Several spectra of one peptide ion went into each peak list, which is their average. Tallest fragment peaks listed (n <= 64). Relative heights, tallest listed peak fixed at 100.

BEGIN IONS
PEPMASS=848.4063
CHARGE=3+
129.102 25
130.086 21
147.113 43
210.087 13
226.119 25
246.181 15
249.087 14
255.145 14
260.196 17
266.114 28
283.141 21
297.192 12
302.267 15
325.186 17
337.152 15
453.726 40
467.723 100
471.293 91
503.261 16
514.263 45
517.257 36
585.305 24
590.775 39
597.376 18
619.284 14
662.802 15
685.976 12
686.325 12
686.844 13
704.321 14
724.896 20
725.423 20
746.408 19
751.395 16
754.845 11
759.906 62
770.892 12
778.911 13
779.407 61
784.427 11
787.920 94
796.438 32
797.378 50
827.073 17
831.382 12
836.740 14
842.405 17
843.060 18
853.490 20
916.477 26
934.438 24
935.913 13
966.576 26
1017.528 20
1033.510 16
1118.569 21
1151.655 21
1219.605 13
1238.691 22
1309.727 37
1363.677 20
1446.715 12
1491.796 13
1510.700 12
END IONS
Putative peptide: IREDAPDHVM[+15.9949]GSTTTGGETTPGAVK (0.99)
Formula: C104H171N31O41S
Explained intensity: 51%
Bonds covered: 15 of 24
Stretches of unproven order: I1-D4, P6-D7, G16-E18, P21-A23
Labelled peaks: 147.113 -> y1, 246.181 -> y2, 471.293 -> y5, 916.477 -> y10, 1017.528 -> y11, 1118.569 -> y12, 1219.605 -> y13, 1363.677 -> y15, 1510.700 -> y16, 514.263 -> b4, 585.305 -> b5, 797.378 -> b7, 934.438 -> b8, 467.723 -> b8^2, 1033.510 -> b9, 517.257 -> b9^2, 590.775 -> b10^2, 619.284 -> b11^2, 662.802 -> b12^2, 935.913 -> b18^2, 129.102 -> y1-18, 130.086 -> y1-17, 784.427 -> y8-18, 1446.715 -> y16-64, 704.321 -> b13-18^2, 754.845 -> b14-18^2, 827.073 -> precursor-64^3, 842.405 -> precursor-18^3, 226.119 -> PGA internal, 325.186 -> PGAV internal

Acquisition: Organism: Escherichia coli. Precursors were fragmented using HCD.